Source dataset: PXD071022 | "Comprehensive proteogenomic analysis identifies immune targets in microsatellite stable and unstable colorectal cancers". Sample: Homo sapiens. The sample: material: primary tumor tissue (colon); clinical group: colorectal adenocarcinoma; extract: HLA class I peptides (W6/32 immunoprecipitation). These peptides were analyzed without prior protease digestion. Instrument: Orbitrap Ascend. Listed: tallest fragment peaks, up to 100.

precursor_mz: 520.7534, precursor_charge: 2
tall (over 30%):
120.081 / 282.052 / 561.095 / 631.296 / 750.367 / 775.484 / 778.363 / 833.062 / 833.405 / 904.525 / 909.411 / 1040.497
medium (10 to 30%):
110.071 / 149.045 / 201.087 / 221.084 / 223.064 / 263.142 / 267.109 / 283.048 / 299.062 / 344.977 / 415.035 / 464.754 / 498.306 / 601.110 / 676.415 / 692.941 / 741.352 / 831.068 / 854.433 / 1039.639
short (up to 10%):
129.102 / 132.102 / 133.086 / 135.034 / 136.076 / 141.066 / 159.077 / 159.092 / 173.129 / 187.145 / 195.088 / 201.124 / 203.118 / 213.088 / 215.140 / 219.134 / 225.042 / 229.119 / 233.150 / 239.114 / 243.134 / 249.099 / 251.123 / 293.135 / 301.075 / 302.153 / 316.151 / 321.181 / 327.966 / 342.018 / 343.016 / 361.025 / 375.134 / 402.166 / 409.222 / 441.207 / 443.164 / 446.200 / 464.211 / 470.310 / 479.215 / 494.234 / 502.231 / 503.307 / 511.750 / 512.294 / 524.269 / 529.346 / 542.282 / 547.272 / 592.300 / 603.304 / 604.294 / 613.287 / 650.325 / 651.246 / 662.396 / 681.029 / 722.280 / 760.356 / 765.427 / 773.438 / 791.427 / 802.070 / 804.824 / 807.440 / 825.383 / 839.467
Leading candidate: GELHGHFML [99%]
Monoisotopic mass: 1039.4909 Da; Precursor error: +1.3 ppm; Matched intensity: 34%; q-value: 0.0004; From protein: Zinc finger protein 428 (ZNF428, Q96B54); Location: 174-182; Stretches of unproven order: G1-E2
Peak identities:
immonium H	110.071
immonium F	120.081
y1	132.102
a2	159.077
y2	263.142
b6++	316.151
b8-H2O++	446.200
internal HGHF	479.215
b5	494.234
precursor-H2O++	511.750
y4	547.272
a6	603.304
y5	604.294
b6-H2O	613.287
b6	631.296
y6	741.352
a7	750.367
b7-H2O	760.356
b7	778.363
y7	854.433
b8	909.411
precursor	1040.497